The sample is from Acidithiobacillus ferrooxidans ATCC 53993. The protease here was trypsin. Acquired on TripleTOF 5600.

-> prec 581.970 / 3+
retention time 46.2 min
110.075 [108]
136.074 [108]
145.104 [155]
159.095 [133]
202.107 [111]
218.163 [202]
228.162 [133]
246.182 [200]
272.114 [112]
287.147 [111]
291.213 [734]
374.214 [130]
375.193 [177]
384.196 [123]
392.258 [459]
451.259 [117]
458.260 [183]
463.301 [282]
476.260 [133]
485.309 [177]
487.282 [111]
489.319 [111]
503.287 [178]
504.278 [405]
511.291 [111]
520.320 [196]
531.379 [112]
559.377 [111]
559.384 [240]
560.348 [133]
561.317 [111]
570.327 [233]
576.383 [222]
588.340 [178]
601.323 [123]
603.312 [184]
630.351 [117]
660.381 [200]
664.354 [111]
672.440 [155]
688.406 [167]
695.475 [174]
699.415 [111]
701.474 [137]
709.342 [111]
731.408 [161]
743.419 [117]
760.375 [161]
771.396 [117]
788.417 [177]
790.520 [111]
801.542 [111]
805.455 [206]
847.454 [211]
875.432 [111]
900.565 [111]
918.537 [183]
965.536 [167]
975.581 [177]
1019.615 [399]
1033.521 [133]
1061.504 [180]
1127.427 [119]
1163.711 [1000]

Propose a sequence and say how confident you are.
[iTRAQ4plex]-SRAEAESWYQTK[iTRAQ4plex]
How sure: 0.99

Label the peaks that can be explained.
291.213 = y1+; 392.258 = y2+; 520.320 = y3+; 875.432 = b7+; 1061.504 = b8+; 503.287 = y3-NH3+; 136.074 = imm. Y